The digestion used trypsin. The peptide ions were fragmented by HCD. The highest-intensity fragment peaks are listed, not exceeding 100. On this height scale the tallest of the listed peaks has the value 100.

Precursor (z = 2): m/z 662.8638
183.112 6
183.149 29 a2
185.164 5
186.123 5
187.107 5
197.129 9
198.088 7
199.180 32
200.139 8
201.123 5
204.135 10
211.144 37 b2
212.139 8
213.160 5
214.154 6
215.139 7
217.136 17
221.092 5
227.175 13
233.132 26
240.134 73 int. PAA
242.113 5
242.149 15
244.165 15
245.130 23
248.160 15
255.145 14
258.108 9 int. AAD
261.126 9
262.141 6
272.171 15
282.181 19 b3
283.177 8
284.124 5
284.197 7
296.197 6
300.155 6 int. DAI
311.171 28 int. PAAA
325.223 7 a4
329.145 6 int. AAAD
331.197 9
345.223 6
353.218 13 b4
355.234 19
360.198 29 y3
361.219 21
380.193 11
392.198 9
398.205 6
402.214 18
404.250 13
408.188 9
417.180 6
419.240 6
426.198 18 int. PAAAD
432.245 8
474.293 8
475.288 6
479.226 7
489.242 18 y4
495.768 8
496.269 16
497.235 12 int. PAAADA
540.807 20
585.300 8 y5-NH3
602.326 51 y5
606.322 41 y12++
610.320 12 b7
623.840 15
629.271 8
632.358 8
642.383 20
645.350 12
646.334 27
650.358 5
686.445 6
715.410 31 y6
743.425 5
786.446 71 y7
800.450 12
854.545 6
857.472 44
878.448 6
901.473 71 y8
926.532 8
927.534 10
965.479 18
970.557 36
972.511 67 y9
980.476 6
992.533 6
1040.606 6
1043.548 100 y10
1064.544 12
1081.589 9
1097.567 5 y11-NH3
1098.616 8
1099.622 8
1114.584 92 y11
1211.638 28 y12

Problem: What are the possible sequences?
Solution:
1) IPAAADAILEANR: firm
Looks chimeric with: IIQLGGTPLTSPK/2 at m/z 662.90, with b2 227.175, y2 244.165, y3 331.197, b3 355.234, y4 432.245, y6 642.383, y7 743.425, y8 800.450, y9 857.472, y10 970.557, y11 1098.616